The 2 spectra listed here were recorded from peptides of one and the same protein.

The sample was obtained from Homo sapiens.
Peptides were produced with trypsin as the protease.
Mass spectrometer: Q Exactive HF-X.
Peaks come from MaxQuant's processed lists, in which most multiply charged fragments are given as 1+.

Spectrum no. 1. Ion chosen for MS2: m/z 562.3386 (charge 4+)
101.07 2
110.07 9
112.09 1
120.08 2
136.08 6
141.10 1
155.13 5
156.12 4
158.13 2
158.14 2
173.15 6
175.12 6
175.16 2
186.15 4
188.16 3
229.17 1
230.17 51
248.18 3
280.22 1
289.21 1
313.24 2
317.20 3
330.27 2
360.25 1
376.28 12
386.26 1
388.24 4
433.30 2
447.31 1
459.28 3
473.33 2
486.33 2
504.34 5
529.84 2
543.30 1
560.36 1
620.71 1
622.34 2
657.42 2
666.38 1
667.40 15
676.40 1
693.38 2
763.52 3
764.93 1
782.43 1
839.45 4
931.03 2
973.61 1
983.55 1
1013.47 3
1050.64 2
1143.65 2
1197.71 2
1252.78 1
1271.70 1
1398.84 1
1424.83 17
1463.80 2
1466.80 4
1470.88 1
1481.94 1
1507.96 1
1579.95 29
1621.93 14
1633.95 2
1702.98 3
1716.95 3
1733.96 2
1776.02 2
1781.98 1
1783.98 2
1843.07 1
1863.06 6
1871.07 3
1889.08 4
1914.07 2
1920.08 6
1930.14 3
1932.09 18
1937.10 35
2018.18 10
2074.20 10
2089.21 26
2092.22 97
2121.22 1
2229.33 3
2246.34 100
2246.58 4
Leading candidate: [TMT6plex]-SAAYAK[TMT6plex]K[TMT6plex]GDYQK[TMT6plex], probability 99%
Peak identities:
2246.34  prec
230.17  cleaved tag
1579.95  b9
667.40  y3
376.28  y1
136.08  imm. Y
504.34  y2
388.24  b2
839.45  y5
459.28  b3
317.20  b1
1930.14  y11
1871.07  b11
622.34  b4
101.07  imm. Q
1050.64  b6
486.33  y2-H2O
693.38  b5
289.21  a1
1843.07  a11
360.25  a2
782.43  y4

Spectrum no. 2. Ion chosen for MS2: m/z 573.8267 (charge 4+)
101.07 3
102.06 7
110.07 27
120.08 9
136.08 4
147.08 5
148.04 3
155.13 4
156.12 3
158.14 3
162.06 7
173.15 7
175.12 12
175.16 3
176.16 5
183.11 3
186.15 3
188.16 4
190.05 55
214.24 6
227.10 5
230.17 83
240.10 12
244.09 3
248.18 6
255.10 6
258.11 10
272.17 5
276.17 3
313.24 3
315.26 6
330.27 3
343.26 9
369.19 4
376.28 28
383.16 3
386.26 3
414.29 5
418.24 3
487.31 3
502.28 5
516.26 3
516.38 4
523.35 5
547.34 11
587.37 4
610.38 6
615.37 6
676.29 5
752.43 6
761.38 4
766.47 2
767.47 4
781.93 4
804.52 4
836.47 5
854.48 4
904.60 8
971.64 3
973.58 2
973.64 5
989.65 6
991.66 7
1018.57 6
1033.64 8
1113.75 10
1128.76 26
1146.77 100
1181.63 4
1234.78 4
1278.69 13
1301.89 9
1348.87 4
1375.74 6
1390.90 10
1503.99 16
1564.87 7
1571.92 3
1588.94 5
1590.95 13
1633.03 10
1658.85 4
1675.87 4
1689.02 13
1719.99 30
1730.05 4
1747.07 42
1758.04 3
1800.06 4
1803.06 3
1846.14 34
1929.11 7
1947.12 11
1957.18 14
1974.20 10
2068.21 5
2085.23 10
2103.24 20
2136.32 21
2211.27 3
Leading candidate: [Acetyl]-M[Oxidation]EQVNELK[TMT6plex]EK[TMT6plex]GNK[TMT6plex], probability 99%
Peak identities:
230.17  cleaved tag
190.05  b1
1747.07  y9
1846.14  y10
376.28  y1
2103.24  y12
1503.99  y7
1957.18  y11-NH3
547.34  y3
2085.23  y12-H2O
1390.90  y6
1633.03  y8
1974.20  y11
1033.64  y5
904.60  y4
162.06  a1
102.06  imm. E
255.10  b2-CH4SO
1730.05  y9-NH3
383.16  b3-CH4SO
101.07  imm. Q

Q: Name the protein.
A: Stress-induced-phosphoprotein 1 (STIP1, P31948).

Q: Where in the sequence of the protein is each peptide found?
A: MEQVNELKEKGNK (1-13), SAAYAKKGDYQK (45-56).

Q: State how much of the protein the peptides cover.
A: covered=25; length=543 residues; coverage=5%